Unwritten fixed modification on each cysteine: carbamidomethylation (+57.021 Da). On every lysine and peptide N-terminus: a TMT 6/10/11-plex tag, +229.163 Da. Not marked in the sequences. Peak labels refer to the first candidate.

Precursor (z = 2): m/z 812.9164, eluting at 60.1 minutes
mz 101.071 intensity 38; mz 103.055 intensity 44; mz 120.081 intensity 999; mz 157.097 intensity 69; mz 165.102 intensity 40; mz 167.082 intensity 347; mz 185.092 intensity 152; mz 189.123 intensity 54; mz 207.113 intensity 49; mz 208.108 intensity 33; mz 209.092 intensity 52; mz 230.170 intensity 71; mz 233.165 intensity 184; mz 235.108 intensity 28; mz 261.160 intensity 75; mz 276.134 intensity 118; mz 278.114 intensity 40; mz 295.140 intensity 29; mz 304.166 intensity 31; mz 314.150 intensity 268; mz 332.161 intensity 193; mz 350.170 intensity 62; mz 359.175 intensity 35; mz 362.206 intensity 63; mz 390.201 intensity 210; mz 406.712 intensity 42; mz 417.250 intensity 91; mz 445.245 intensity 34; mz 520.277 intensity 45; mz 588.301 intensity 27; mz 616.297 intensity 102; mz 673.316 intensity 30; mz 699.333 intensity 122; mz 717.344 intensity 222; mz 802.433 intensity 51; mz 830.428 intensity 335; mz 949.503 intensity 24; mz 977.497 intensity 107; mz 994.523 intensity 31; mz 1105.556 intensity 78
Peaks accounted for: [(189.123, "y2"), (520.277, "y5"), (390.201, "b1"), (616.297, "b3"), (717.344, "b4"), (830.428, "b5"), (977.497, "b6"), (1105.556, "b7"), (699.333, "b4-H2O"), (362.206, "a1"), (588.301, "a3"), (802.433, "a5"), (949.503, "a6"), (157.097, "internal-PS-CO"), (167.082, "internal-PS-H2O"), (185.092, "internal-PS"), (207.113, "internal-SF-CO"), (233.165, "internal-LF-CO"), (235.108, "internal-SF"), (261.160, "internal-LF"), (276.134, "internal-FQ"), (314.150, "internal-PSF-H2O"), (332.161, "internal-PSF"), (445.245, "internal-PSFI"), (101.071, "imm Q"), (120.081, "imm F"), (230.170, "cleaved tag")]
Top candidate: CPETLFQPSFIG
Certainty: 0.99
Elemental formula: C72[13C]4H114N15[15N]O21S
Calculated monoisotopic mass: 1623.8170 Da
Precursor error: +0.8 ppm
Matched intensity: 88%
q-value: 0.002
Observed mass: 1623.818 Da
Cleavage: one end was not made by the enzyme
Residues whose order the peaks leave open: P2-E3, P8-F10, I11-G12

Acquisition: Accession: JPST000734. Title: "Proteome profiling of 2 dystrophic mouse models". Species sampled: Mus musculus. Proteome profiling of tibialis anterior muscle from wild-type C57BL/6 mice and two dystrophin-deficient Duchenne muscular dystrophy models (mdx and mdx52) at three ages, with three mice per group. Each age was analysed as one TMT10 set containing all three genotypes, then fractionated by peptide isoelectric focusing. Conditions of this sample: strain: C57BL/6 background; material: tibialis anterior muscle; health: mixed: healthy and Duchenne muscular dystrophy models; multiplexed genotypes: wild type, mdx, mdx52 (3 mice each); fraction: IEF fraction 17. Protease: trypsin. Precursors were fragmented using HCD; instrument: Q Exactive.